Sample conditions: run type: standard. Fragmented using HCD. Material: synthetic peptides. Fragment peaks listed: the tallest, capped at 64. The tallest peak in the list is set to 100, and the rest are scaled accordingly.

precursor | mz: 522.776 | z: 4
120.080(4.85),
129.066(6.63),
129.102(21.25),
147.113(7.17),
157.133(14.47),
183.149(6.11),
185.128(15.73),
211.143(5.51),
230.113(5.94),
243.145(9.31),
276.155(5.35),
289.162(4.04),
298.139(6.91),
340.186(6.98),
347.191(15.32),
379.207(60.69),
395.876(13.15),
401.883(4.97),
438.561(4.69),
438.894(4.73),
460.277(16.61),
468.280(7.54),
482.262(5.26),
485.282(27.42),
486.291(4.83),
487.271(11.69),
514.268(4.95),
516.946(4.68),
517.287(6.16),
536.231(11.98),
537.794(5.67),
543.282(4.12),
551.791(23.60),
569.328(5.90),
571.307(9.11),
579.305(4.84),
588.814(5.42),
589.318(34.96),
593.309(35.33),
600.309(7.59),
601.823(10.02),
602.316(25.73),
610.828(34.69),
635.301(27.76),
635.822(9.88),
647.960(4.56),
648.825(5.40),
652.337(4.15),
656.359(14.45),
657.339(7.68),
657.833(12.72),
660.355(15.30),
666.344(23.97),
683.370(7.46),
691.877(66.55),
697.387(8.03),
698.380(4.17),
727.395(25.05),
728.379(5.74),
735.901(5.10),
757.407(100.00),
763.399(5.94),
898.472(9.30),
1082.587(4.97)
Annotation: 147.11 is y1 +K | 276.16 is y2 +E | 347.19 is y3 +A | 460.28 is y4 +I | 589.32 is y5 +E | 660.36 is y6 +A | 757.41 is y7 +P | 379.21 is y7^2 | 727.40 is y13^2 | 536.23 is b4 | 635.30 is b5 +V | 763.40 is b6 +K | 487.27 is b8^2 +PL | 551.79 is b9^2 +E | 602.32 is b10^2 +T | 401.88 is b10^3 | 666.34 is b11^2 +Q | 129.10 is y1-H2O | 571.31 is y5-H2O | 543.28 is b9-NH3^2 | 593.31 is b10-H2O^2 | 657.34 is b11-H2O^2 | 657.83 is b11-NH3^2 | 157.13 is int. IA-CO | 183.15 is int. PL-CO | 185.13 is int. IA | 211.14 is int. PL | 230.11 is int. TQ | 298.14 is int. PAE | 340.19 is int. PLE | 468.28 is int. KPLE | 482.26 is int. PAEIA
Assignment: KYEDVKPLETQPAEIAEK (0.99)
PTMs: none
Molecular formula: C93H150N22O32
Intensity explained: 65%